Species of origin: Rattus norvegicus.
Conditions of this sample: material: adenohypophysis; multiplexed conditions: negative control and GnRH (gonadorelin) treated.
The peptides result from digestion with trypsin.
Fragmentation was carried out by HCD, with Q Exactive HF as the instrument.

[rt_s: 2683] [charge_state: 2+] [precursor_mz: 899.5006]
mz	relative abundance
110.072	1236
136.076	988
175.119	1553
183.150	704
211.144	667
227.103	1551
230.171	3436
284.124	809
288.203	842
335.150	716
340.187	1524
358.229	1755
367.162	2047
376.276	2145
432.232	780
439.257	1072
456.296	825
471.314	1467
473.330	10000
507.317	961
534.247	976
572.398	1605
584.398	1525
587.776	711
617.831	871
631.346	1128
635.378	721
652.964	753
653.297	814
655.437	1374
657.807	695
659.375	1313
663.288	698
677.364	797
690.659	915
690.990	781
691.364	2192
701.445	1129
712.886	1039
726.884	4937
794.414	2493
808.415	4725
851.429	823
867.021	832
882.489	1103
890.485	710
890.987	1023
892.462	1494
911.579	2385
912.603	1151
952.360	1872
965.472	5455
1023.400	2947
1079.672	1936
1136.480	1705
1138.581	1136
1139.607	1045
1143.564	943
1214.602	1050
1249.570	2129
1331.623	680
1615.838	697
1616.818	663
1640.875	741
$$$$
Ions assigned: {"y1 +R": 175.119, "y2 +L": 288.203, "y5 +LEE": 659.375, "y10": 1143.564, "y11 +A": 1214.602, "b1 +[+229.1629]-Q": 358.229, "b2 +L": 471.314, "b3 +L": 584.398, "b4 +A": 655.437, "precursor-NH3++": 890.987, "tag ion": 230.171}
Candidate peptides:
1. [+229.1629]-QLLAGPNTDLEELR - high, 90%
Molecular formula: C75[13C]4H133N20[15N]O26
Precursor mass error: +1.7 ppm
Intensity explained: 16%
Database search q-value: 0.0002
Observed mass: 1796.987 Da
Apparently also in the isolation window: [+229.1629]-QC[+57.0215]IYGNPEGTVLLAC[+57.0215]EEAQC[+57.0215]R (3+), giving y2 335.150, y4 534.247, b3 631.346, y5 663.288, b5 851.429, y7 952.360, b6 965.472, y8 1023.400, y9 1136.480, y10 1249.570